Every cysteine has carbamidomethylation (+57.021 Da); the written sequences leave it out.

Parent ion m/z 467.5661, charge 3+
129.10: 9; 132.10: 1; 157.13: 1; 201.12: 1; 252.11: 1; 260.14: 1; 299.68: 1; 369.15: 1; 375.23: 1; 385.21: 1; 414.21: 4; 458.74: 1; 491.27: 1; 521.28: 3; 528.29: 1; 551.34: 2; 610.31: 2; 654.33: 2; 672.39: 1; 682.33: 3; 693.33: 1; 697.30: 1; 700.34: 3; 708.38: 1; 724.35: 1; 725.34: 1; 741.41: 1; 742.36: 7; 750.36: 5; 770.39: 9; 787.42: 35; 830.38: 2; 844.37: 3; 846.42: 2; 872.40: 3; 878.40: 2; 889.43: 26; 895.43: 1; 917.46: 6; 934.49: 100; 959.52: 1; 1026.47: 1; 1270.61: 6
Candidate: KKNHEEEMKDL
Assignment confidence: fairly high, 90%
Molecular formula: C58H97N17O21S; Precursor mass error: -0.1 ppm; Matched intensity: 6%; Bonds covered: 4 of 10; Organism: Homo sapiens; Measured neutral mass: 1399.676 Da; Residues the ladder does not order: N3-E7, K9-D10
Fragment assignments:
* 132.10 = y1
* 375.23 = y3
* 129.10 = b2^2+
* 895.43 = b7
* 1026.47 = b8
* 491.27 = b4-NH3
* 878.40 = b7-NH3

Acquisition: Taxonomy: Caenorhabditis elegans. Sample conditions: strain: syp-4::ha(ie29); gfp::cosa-1(meIs8); genotype: HA-tagged SYP-4, GFP-tagged COSA-1; material: meiotic nuclei from germline; time: young adult (48 hours after L1); medium: peptone-enriched nematode growth medium with E. coli OP50; treatment: bait: anti-HA antibody (SYP-4::HA); extract: anti-HA immunoprecipitation, in-gel digestion. Proteolytic enzyme: chymotrypsin.